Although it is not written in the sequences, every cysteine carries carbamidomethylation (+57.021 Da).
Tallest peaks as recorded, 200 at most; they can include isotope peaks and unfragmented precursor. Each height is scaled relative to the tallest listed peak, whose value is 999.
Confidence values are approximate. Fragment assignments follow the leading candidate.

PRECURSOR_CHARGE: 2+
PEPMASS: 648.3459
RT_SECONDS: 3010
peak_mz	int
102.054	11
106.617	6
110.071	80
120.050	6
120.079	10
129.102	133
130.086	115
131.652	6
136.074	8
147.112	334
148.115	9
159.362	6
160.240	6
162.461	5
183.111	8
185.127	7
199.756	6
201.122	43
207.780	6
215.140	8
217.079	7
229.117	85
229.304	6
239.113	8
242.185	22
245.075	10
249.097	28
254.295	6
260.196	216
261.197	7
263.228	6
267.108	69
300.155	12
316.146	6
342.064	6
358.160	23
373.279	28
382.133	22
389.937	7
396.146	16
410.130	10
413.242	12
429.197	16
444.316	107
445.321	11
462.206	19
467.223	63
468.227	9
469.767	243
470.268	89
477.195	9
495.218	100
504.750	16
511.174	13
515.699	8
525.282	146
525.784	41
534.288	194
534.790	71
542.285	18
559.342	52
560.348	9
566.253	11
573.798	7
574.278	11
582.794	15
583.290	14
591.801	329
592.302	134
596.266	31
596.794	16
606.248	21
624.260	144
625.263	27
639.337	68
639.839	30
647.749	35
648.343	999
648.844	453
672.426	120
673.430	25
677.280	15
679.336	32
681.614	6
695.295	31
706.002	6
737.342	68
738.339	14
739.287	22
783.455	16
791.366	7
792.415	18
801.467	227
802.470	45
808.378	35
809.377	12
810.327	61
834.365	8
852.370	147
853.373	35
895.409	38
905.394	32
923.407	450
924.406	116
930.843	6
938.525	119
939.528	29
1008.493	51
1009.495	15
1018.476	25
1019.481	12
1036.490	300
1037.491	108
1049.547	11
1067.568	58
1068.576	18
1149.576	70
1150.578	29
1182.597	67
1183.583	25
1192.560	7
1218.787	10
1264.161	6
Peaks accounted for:
147.112,y1
260.196,y2
373.279,y3
444.316,y4
559.342,y5
672.426,y6
801.467,y7
938.525,y8
469.767,y8++
1067.568,y9
534.288,y9++
1182.597,y10
591.801,y10++
229.117,b2
358.160,b3
495.218,b4
624.260,b5
737.342,b6
852.370,b7
923.407,b8
462.206,b8++
1036.490,b9
1149.576,b10
129.102,y1-H2O
130.086,y1-NH3
242.185,y2-H2O
783.455,y7-H2O
525.282,y9-H2O++
582.794,y10-H2O++
606.248,b5-H2O
834.365,b7-H2O
905.394,b8-H2O
1018.476,b9-H2O
201.122,a2
467.223,a4
596.266,a5
895.409,a8
1008.493,a9
639.337,precursor-H2O++
648.343,precursor++
185.127,internal-AL
239.113,internal-EH-CO
245.075,internal-DE
249.097,internal-EH-H2O
267.108,internal-EH
300.155,internal-LDA
382.133,internal-DEH
429.197,internal-ELDA
511.174,internal-DEHE
102.054,imm E
110.071,imm H
148.115,y1 13C
261.197,y2 13C
445.321,y4 13C
468.227,a4 13C
470.268,y8++ 13C
525.784,y9-H2O++ 13C
534.790,y9++ 13C
560.348,y5 13C
592.302,y10++ 13C
625.263,b5 13C
639.839,precursor-H2O++ 13C
648.844,precursor++ 13C
673.430,y6 13C
738.339,b6 13C
802.470,y7 13C
853.373,b7 13C
924.406,b8 13C
939.528,y8 13C
1009.495,a9 13C
1019.481,b9-H2O 13C
1037.491,b9 13C
1068.576,y9 13C
1150.578,b10 13C
Hits: {"IDEHELDALLK": "high, 99%"}
Molecular formula: C57H94N14O20 | Mass error: +0.3 ppm | Bond coverage: 10 of 10 | From protein: Calretinin (CALB2, P22676) | Organism: Homo sapiens | Precursor neutral mass: 1294.677 Da

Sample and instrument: Species of origin: Homo sapiens. The spectra were recorded with HCD fragmentation.